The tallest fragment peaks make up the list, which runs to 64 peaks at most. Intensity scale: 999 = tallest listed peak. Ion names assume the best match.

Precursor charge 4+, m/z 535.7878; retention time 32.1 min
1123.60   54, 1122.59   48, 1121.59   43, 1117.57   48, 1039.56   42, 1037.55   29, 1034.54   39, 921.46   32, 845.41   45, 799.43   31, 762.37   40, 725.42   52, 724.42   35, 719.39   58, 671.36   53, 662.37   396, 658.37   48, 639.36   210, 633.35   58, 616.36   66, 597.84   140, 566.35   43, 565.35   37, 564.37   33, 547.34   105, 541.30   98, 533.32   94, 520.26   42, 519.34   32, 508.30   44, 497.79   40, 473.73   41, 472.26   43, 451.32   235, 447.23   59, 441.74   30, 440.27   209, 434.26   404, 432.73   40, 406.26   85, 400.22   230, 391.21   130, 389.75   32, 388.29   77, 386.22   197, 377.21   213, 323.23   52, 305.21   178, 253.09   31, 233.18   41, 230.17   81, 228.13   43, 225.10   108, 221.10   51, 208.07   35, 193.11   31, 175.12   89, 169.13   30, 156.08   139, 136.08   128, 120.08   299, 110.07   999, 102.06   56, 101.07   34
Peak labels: 451.32: y(1) +K[+304.2071]; 389.75: y(4)²⁺ +GNR; 440.27: y(5)²⁺ +T; 497.79: y(6)²⁺ +D; 541.30: y(7)²⁺ +S; 597.84: y(8)²⁺ +L; 671.36: y(9)²⁺ +M[+15.9949]; 434.26: b(1) +[+304.2071]-E; 547.34: b(2) +L; 662.37: b(3) +N[+0.9840]; 799.43: b(4) +H; 400.22: b(4)²⁺; 473.73: b(5)²⁺ +M[+15.9949]; 845.41: b(12)²⁺; 639.36: y(9)-CH4SO²⁺; 391.21: b(4)-H2O²⁺; 406.26: a(1); 519.34: a(2); 225.10: int N[+0.9840]H-CO; 253.09: int N[+0.9840]H; 102.06: immonium E; 110.07: immonium H; 305.21: intact tag
Peptide matches:
#1 [+304.2071]-ELN[+0.9840]HM[+15.9949]LSDTGNRK[+304.2071] (very high, 99%)
Elemental formula: C77[13C]14H152N22[15N]4O30S | Bond coverage: 10 of 12 | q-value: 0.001 | Protein: Protein S100-A16 (S100A16, Q96FQ6) | Residues: 45-57 | Species: Homo sapiens | Measured neutral mass: 2139.122 Da | Order taken from the database: G10-R12

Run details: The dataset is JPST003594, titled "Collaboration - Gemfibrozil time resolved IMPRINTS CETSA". The sample originates from Homo sapiens. Sample details: strain: PC3; fraction: 8. Proteins were cut into peptides with trypsin. Spectra were recorded on Q Exactive using HCD fragmentation.